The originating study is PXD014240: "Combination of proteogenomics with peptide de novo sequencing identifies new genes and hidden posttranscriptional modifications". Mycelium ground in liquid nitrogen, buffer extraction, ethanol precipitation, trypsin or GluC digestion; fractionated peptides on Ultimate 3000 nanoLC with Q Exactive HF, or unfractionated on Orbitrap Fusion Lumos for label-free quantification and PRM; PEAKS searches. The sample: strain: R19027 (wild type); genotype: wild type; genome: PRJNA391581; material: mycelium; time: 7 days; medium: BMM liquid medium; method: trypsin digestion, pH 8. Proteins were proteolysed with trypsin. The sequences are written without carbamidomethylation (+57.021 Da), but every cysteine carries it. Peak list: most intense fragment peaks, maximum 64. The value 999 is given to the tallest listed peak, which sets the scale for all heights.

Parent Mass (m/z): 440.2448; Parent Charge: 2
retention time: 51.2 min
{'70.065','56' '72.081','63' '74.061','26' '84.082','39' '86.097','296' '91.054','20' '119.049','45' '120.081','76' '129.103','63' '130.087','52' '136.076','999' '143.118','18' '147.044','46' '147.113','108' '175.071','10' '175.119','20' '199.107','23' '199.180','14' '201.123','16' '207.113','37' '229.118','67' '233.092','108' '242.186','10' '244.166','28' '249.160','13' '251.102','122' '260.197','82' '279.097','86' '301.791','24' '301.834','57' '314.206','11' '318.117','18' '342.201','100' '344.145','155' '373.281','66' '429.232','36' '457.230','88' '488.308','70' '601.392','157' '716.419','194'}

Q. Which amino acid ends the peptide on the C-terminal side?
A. K, lysine.

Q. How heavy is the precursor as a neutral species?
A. Computed: 878.475 Da. Method: (m/z − 1.00728) × 2.

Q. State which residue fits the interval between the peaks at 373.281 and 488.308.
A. The residue mass of aspartate (D) is 115.027, which matches the gap of 115.027.

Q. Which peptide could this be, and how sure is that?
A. YDLDLIK
Probability: 99%

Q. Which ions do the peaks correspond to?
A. 84.08 immonium K-NH3, 86.10 immonium L/I, 129.10 y1-H2O+, 130.09 y1-NH3+, 136.08 immonium Y, 147.11 y1+, 201.12 internal DL-CO, 229.12 internal DL, 242.19 y2-H2O+, 251.10 a2+, 260.20 y2+, 279.10 b2+, 342.20 internal LDL, 344.15 internal DLD, 373.28 y3+, 457.23 internal DLDL, 488.31 y4+, 601.39 y5+, 716.42 y6+

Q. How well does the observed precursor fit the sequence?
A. Theory gives m/z 440.2447; the error is then +0.1 ppm.